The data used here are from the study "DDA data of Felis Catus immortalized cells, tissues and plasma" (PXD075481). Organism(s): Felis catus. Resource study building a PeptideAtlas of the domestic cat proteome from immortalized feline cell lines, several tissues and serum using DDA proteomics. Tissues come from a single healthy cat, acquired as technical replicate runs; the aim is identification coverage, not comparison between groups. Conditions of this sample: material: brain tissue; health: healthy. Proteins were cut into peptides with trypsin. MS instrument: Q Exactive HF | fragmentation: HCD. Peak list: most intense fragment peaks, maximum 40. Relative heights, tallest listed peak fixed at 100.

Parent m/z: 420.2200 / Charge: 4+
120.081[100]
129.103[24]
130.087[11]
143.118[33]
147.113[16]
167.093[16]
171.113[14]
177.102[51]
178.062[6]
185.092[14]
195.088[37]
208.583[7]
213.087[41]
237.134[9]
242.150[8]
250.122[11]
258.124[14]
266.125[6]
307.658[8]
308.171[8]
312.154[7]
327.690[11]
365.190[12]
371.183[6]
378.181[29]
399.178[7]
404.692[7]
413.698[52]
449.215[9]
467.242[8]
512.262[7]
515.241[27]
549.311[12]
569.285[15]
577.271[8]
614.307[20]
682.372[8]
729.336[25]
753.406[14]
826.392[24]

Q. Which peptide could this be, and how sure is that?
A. GFGHIGIAVPDVHGACK 99%

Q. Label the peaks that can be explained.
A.
147.11  y1 +K
250.12  y2 +C
378.18  y4 +GA
515.24  y5 +H
258.12  y5++
614.31  y6 +V
307.66  y6++
729.34  y7 +D
826.39  y8 +P
413.70  y8++
399.18  b4
512.26  b5 +I
569.29  b6 +G
682.37  b7 +I
753.41  b8 +A
129.10  y1-H2O
130.09  y1-NH3
404.69  y8-H2O++
177.10  a2
371.18  a4
143.12  int. IG-CO
167.09  int. GH-CO
171.11  int. IG
185.09  int. PD-CO
195.09  int. GH
213.09  int. PD
237.13  int. VH
242.15  int. GIA
266.13  int. HGA
308.17  int. GHI
312.15  int. VPD
449.22  int. PDVH
577.27  int. PDVHGA
120.08  imm F

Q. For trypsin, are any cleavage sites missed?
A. No.

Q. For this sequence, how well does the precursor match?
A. Against the calculated m/z of 420.2187, the error is +3.1 ppm.